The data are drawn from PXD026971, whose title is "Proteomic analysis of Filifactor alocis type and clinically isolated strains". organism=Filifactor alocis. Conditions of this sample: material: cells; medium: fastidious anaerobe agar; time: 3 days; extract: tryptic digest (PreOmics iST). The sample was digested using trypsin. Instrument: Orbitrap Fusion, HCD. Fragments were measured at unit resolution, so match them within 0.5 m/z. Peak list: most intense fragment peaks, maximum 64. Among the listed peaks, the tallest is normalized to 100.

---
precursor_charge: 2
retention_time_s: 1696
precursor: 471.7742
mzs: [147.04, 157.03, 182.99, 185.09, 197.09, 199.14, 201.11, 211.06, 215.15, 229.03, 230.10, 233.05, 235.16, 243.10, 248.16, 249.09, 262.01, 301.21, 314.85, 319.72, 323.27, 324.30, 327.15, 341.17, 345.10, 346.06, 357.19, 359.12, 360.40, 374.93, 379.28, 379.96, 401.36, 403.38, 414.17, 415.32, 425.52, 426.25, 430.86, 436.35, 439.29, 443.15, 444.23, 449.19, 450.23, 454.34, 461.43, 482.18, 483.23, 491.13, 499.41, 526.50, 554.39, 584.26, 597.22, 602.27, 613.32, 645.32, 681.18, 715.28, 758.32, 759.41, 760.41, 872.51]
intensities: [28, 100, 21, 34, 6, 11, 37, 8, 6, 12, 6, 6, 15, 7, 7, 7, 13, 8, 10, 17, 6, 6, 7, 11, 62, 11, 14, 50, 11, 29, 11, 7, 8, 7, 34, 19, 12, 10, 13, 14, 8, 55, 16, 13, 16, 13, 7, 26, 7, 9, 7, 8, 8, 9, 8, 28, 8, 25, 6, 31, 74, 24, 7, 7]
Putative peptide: ALLYHPTK 99%
Modified residues: none
Calculated mass: 941.5335 Da
Explained intensity: 43%
Backbone bonds with an ion: 7 of 7
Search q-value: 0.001
Protein's organism: Filifactor alocis
Order taken from the database: none
What each peak is: 147.04 -> y1, 157.03 -> a2, 185.09 -> b2, 248.16 -> y2, 323.27 -> y5++, 327.15 -> y3-H2O, 345.10 -> y3, 436.35 -> y7++, 443.15 -> b4-H2O, 444.23 -> b4-H2O iso1, 482.18 -> y4, 483.23 -> y4 iso1, 645.32 -> y5, 758.32 -> y6, 759.41 -> y6 iso1